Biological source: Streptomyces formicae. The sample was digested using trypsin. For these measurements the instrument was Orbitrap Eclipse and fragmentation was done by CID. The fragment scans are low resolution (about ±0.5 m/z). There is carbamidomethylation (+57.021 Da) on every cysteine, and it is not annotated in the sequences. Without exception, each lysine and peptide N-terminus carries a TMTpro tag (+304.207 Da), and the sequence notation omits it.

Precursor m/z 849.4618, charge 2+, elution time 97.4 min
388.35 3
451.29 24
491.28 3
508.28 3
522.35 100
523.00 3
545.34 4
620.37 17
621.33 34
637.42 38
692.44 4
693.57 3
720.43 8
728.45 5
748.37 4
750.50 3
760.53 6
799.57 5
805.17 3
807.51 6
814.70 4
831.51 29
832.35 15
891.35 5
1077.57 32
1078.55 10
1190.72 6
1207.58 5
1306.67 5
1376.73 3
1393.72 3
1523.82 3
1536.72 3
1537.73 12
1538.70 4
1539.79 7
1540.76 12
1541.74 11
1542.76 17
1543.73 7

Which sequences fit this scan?
SVEQLTDIWFR [0.99]

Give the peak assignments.
y4 = 621.33, b7 = 1077.57, b3 = 620.37, y8 = 1078.55, a4 = 720.43, b8 = 1190.72, y10 = 1306.67, y9 = 1207.58, b4 = 748.37, y3 = 508.28, b9 = 1376.73, b10 = 1523.82

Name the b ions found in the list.
b3, b4, b7, b8, b9 and b10.

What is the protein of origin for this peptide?
alpha-L-fucosidase (KY5_7380, A0A291QLF8), residues 368 to 378.

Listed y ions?
y3, y4, y8, y9 and y10.